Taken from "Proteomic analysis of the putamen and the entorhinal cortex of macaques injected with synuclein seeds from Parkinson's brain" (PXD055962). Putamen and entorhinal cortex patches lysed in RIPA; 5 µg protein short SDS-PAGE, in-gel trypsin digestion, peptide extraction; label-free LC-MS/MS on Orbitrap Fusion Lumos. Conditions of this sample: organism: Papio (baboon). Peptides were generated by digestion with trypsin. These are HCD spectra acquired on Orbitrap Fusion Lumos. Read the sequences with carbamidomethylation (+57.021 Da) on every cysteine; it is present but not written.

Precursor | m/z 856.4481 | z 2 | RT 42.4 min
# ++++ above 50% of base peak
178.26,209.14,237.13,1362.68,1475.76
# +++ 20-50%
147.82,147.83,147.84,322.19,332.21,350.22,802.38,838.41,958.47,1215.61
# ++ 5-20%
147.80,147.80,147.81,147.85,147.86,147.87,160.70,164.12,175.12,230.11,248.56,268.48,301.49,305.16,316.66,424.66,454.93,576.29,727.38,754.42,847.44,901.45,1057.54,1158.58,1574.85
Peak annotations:
175.12,y1+
209.14,a2+
237.13,b2+
332.21,b3-H2O+
350.22,b3+
576.29,y4+
754.42,b7+
802.38,y6+
847.44,p-H2O++
901.45,y7+
958.47,y8+
1057.54,y9+
1158.58,y10+
1215.61,y11+
1362.68,y12+
1475.76,y13+
Best match: HVLFGTVGVPEHTYR
Posterior probability: 0.99
Modified residues: none
Elemental formula: C79H118N22O21
Monoisotopic mass: 1710.8842 Da
Precursor mass error: -1.5 ppm
Measured neutral mass: 1710.882 Da
Residues whose order the peaks leave open: H1-V2, P10-E11, H12-Y14